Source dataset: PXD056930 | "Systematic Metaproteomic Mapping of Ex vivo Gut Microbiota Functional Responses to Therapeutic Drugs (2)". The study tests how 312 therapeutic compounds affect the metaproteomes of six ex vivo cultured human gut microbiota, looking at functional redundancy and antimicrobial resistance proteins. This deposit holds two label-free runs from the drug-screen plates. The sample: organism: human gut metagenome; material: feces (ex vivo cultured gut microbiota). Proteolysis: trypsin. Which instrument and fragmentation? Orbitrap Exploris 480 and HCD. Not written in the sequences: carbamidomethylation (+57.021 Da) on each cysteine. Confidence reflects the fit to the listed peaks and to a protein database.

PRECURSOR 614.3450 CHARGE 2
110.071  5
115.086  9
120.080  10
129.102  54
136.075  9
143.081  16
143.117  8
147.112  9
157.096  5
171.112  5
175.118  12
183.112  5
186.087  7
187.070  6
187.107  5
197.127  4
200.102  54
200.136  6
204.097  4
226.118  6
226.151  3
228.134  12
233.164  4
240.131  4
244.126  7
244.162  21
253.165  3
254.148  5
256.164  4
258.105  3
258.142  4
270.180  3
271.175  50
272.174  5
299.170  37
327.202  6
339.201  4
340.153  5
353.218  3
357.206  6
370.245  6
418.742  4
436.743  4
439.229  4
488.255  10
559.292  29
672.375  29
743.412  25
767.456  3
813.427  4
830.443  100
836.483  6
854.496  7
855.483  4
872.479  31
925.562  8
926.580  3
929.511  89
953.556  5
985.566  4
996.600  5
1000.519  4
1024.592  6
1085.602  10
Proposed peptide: AAGVVSALAQNAR
Assignment confidence: high
Other contenders: nothing close
Formula: C51H90N18O17 | Neutral mass: 1226.675 Da
What each peak is:
  115.086 a2
  129.102 internal GV-CO
  143.081 b2
  157.096 internal GV
  175.118 y1
  186.087 internal NA
  187.107 internal VS
  200.102 b3
  228.134 internal AGV
  256.164 internal GVV
  258.142 internal VSA
  271.175 a4
  299.170 b4
  327.202 internal AGVV
  488.255 y4
  559.292 y5
  672.375 y6
  743.412 y7
  830.443 y8
  929.511 y9
  1085.602 y11